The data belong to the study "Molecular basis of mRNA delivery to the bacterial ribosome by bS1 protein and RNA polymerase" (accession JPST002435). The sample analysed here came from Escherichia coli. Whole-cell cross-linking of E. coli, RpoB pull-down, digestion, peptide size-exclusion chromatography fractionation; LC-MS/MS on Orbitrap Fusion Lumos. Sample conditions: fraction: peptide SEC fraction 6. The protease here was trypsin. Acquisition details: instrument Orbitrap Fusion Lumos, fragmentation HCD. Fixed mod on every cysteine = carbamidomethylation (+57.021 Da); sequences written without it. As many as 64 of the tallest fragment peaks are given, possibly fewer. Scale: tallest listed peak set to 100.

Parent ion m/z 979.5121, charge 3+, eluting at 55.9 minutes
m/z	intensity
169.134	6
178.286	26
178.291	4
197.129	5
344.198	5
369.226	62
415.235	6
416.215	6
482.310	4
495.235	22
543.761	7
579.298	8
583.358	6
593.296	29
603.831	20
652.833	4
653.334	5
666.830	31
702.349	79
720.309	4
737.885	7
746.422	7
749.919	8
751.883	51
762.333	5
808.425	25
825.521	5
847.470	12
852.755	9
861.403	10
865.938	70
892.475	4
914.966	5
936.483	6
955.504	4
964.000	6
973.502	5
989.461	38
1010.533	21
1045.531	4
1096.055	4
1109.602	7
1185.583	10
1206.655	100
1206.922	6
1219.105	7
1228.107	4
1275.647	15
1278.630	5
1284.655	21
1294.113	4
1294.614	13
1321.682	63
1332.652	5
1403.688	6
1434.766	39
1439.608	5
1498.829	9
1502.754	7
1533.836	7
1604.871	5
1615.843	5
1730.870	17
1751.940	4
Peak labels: 369.226 = y3 +PPR | 482.310 = y4 +L | 583.358 = y5 +T | 746.422 = y6 +Y | 847.470 = y7 +T | 1010.533 = y8 +Y | 1109.602 = y9 +V | 1206.655 = y10 +P | 603.831 = y10++ | 1321.682 = y11 +D | 1434.766 = y12 +L | 1533.836 = y13 +V | 1604.871 = y14 +A | 1751.940 = y15 +F | 762.333 = b7 | 861.403 = b8 +V | 989.461 = b9 +Q | 495.235 = b9++ | 543.761 = b10++ +P | 1185.583 = b11 +V | 593.296 = b11++ | 1332.652 = b12 +F | 666.830 = b12++ | 1403.688 = b13 +A | 702.349 = b13++ | 1502.754 = b14 +V | 751.883 = b14++ | 1615.843 = b15 +L | 808.425 = b15++ | 1730.870 = b16 +D | 865.938 = b16++ | 964.000 = b18++ +PV | 1045.531 = b19++ +Y | 1096.055 = b20++ +T | 1228.107 = b22++ +YT | 1284.655 = b23++ +L | 415.235 = y7-H2O++ | 652.833 = y11-NH3++ | 1219.105 = b22-H2O++ | 1275.647 = b23-H2O++ | 973.502 = prec-H2O+++ | 169.134 = int PV-CO | 197.129 = int PV | 344.198 = int PVF | 653.334 = y11-NH3++ isotope
Leading candidate: (-17.03)-QAFHSAHVQPVFAVLDPVYTYTLPPR, confident
Modified residues: cyclisation to pyroglutamate on the N-terminus; Calculated mass: 2935.5021 Da; Precursor mass error: +4.2 ppm; Explained intensity: 86%; Bond coverage: 17 of 25; Species: Escherichia coli; Order taken from the database: Q1-H7, P24-R26